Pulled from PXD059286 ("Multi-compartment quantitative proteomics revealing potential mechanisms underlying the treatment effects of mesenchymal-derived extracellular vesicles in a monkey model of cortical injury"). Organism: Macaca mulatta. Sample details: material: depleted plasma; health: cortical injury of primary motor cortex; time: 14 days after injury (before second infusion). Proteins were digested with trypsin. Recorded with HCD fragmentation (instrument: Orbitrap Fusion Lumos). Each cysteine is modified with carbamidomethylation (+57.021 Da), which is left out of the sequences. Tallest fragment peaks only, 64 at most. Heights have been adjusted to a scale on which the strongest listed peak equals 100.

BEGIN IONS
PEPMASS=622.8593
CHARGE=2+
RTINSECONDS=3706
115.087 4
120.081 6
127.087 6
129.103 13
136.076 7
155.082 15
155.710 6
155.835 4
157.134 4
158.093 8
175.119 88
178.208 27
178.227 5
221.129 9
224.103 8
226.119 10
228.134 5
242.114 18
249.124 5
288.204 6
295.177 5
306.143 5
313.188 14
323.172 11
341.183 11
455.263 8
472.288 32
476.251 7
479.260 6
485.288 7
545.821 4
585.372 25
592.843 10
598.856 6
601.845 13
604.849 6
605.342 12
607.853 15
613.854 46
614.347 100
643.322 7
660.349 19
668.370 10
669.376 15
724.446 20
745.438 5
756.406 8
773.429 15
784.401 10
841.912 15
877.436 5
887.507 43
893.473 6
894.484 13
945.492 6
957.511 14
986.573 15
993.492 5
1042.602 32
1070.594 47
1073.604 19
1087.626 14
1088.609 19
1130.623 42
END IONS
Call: PGSVYRLPSLR
Probability correct: 0.99
Modifications: none
Calculated mass: 1243.7037 Da
Error: +0.3 ppm
Cleavages seen: 7 of 10
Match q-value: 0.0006
Precursor neutral mass: 1243.704 Da
Order taken from the database: P1-G2, Y5-R6, P8-S9
Ion assignments:
| m/z | ion |
|---|---|
| 175.119 | y1 |
| 288.204 | y2 |
| 472.288 | y4 |
| 585.372 | y5 |
| 545.821 | y9^2 |
| 155.082 | b2 |
| 242.114 | b3 |
| 341.183 | b4 |
| 660.349 | b6 |
| 773.429 | b7 |
| 957.511 | b9 |
| 479.260 | b9^2 |
| 1070.594 | b10 |
| 158.093 | y1-NH3 |
| 455.263 | y4-NH3 |
| 724.446 | y6-NH3 |
| 887.507 | y7-NH3 |
| 986.573 | y8-NH3 |
| 1073.604 | y9-NH3 |
| 1130.623 | y10-NH3 |
| 224.103 | b3-H2O |
| 323.172 | b4-H2O |
| 643.322 | b6-NH3 |
| 756.406 | b7-NH3 |
| 127.087 | a2 |
| 313.188 | a4 |
| 745.438 | a7 |
| 1042.602 | a10 |
| 613.854 | precursor-H2O^2 |
| 614.347 | precursor-NH3^2 |
| 136.076 | Y immonium |